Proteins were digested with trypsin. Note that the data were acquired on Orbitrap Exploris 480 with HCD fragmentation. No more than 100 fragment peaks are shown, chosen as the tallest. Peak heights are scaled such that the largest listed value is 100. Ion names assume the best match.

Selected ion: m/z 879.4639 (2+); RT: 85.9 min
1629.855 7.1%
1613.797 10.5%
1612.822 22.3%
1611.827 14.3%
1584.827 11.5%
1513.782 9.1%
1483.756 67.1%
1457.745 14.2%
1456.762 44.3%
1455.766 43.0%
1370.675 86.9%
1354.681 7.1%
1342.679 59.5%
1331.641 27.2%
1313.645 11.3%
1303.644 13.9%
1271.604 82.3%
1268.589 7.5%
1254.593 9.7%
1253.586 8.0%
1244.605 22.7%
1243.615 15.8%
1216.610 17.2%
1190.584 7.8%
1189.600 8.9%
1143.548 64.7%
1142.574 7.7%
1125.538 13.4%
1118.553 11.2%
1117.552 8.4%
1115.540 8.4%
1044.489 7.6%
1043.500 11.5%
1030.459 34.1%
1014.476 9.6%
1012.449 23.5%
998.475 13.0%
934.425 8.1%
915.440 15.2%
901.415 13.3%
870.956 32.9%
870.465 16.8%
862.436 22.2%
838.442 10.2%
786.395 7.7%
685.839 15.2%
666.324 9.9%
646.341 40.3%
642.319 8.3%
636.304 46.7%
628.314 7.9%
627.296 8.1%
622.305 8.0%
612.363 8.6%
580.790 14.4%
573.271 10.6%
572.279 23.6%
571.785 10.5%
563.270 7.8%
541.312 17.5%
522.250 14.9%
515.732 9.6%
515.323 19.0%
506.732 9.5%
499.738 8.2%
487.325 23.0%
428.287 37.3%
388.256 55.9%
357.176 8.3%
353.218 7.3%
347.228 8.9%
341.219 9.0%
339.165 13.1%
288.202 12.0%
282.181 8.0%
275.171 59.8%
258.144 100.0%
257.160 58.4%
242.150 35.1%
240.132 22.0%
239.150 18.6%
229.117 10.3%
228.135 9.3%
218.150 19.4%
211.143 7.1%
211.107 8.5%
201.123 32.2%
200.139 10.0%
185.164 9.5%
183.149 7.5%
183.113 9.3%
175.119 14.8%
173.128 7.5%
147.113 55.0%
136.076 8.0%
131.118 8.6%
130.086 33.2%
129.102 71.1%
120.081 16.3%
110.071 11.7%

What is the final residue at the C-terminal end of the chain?
Lysine, K.

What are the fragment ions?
[(147.11, "y1"), (275.17, "y2"), (388.26, "y3"), (487.33, "y4"), (229.12, "b2"), (357.18, "b3"), (786.40, "b6"), (901.42, "b7"), (1030.46, "b8"), (515.73, "b8 2+"), (1143.55, "b9"), (572.28, "b9 2+"), (1271.60, "b10"), (636.30, "b10 2+"), (1370.68, "b11"), (685.84, "b11 2+"), (1483.76, "b12"), (1611.83, "b13"), (129.10, "y1-H2O"), (130.09, "y1-NH3"), (257.16, "y2-H2O"), (258.14, "y2-NH3"), (612.36, "y10-H2O 2+"), (211.11, "b2-H2O"), (339.17, "b3-H2O"), (1012.45, "b8-H2O"), (506.73, "b8-H2O 2+"), (1125.54, "b9-H2O"), (563.27, "b9-H2O 2+"), (1253.59, "b10-H2O"), (1254.59, "b10-NH3"), (627.30, "b10-H2O 2+"), (201.12, "a2"), (1243.62, "a10"), (1342.68, "a11"), (1455.77, "a12"), (870.47, "parent-H2O 2+"), (870.96, "parent-NH3 2+"), (200.14, "internal-VQ-CO"), (228.14, "internal-VQ"), (242.15, "internal-LQ"), (341.22, "internal-LQV"), (1456.76, "a12 isotope"), (1612.82, "b13 isotope")]

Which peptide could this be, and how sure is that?
EVQC[Carbamidomethyl]LRDELQVIQK
Confidence: firm, 99%

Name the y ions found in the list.
y1, y2, y3 and y4.

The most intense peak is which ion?
The peak at m/z 258.144 is assigned to y2-NH3, which represents the last 2 residues (QK), charge 1+ after loss of ammonia.

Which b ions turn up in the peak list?
b2, b3, b6, b7, b8, b9, b10, b11, b12 and b13.